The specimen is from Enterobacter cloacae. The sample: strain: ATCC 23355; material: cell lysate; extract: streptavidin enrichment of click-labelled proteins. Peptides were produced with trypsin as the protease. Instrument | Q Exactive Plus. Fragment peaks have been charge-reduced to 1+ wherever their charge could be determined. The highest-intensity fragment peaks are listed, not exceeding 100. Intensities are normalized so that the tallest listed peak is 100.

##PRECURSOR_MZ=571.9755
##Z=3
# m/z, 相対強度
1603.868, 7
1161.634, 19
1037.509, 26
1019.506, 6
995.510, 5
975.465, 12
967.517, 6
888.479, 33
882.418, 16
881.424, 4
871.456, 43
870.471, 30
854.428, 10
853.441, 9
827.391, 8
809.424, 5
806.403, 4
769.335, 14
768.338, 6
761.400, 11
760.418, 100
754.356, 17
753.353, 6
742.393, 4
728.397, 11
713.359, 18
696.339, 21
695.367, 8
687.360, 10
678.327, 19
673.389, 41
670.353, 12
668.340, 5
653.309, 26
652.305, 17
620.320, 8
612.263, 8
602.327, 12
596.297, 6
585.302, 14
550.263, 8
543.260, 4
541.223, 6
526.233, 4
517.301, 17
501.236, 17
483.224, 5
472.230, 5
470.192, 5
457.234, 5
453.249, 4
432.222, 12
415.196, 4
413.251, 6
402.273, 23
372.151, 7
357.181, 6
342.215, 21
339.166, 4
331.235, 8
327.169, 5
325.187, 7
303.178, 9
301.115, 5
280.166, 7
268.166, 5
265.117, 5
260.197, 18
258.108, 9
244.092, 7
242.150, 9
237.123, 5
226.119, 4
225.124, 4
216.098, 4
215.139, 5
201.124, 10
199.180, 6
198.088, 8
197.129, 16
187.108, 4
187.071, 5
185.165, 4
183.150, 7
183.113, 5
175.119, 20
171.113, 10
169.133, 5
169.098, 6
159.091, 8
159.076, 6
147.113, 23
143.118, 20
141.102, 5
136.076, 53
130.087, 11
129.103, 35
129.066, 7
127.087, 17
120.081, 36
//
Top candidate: GLK[Carbamyl]AGDQIQSGVDAAIK, highly likely, 85%; else [Carbamyl]-GLKAGDQIQSGVDAAIK, less likely, 5%
These differ only in where the modification sits.
Calculated monoisotopic mass: 1712.9057 Da
Error: -0.6 ppm
Bonds covered: 13 of 16
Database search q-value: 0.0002
Protein match: Large ribosomal subunit protein uL2 (rplB, A0AA42R262)
Location: 109-125
Species: Enterobacter cloacae
Residues the ladder does not order: G1-L2, G5-D6, G11-V12
Matched peaks (top candidate):
- 129.103: y1-18
- 130.087: y1-17
- 143.118: a2
- 147.113: y1
- 171.113: b2
- 244.092: internal AGD
- 258.108: internal DAA
- 260.197: y2
- 301.115: internal GDQ
- 325.187: b3-17
- 331.235: y3
- 342.215: b3
- 357.181: b7^2
- 372.151: internal AGDQ
- 402.273: y4
- 413.251: b4
- 415.196: internal K[Carbamyl]AGD
- 453.249: b5-17
- 517.301: y5
- 585.302: b6
- 673.389: y7
- 696.339: b7-17
- 713.359: b7
- 760.418: y8
- 809.424: b8-17
- 870.471: y9-18
- 871.456: y9-17
- 888.479: y9